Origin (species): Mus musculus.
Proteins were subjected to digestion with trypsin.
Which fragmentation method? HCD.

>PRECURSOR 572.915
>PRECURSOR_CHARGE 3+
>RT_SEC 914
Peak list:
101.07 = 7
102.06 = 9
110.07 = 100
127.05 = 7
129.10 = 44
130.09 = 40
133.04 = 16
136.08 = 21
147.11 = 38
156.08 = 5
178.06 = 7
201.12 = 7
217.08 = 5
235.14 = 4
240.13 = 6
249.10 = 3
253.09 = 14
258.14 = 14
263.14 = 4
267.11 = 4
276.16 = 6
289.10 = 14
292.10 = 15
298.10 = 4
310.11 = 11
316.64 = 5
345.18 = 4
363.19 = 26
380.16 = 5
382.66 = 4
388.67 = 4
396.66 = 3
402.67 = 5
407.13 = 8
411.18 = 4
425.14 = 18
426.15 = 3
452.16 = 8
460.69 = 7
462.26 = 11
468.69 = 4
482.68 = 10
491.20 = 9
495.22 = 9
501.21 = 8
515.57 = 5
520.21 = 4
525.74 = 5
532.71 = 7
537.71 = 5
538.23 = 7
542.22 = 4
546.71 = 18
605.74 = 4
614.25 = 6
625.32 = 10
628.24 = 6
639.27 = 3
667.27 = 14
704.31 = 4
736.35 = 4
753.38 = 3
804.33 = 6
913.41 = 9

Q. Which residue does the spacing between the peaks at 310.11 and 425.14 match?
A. A gap of 115.03 fits aspartate (D), residue mass 115.03.

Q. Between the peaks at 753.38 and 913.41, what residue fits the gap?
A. Spacing 160.03 -> cysteine (C) with carbamidomethylation, residue mass 160.03.

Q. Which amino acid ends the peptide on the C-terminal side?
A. K = lysine.

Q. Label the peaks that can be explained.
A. 147.11: y1 +K, 276.16: y2 +E, 363.19: y3 +S, 462.26: y4 +V, 625.32: y5 +Y, 753.38: y6 +Q, 913.41: y7 +C(cam), 525.74: y8++ +H, 704.31: y11++ +DLE, 515.57: y12+++ +H, 310.11: b3 +GDH, 425.14: b4 +D, 538.23: b5 +L, 667.27: b6 +E, 804.33: b7 +H, 402.67: b7++, 482.68: b8++ +C(cam), 546.71: b9++ +Q, 628.24: b10++ +Y, 129.10: y1-H2O, 130.09: y1-NH3, 258.14: y2-H2O, 345.18: y3-H2O, 736.35: y6-NH3, 292.10: b3-H2O, 407.13: b4-H2O, 520.21: b5-H2O, 537.71: b9-H2O++, 639.27: a6, 217.08: internal SE, 235.14: internal YV-CO, 249.10: internal EH-H2O, 253.09: internal DH, 263.14: internal YV, 267.11: internal EH, 289.10: internal C(cam)Q, 298.10: internal HC(cam), 426.15: internal HC(cam)Q, 452.16: internal C(cam)QY, 495.22: internal HDLE, 101.07: immonium Q, 102.06: immonium E, 110.07: immonium H, 133.04: immonium C(cam), 136.08: immonium Y

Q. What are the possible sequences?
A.
  GDHDLEHC(cam)QYVSEK [0.99]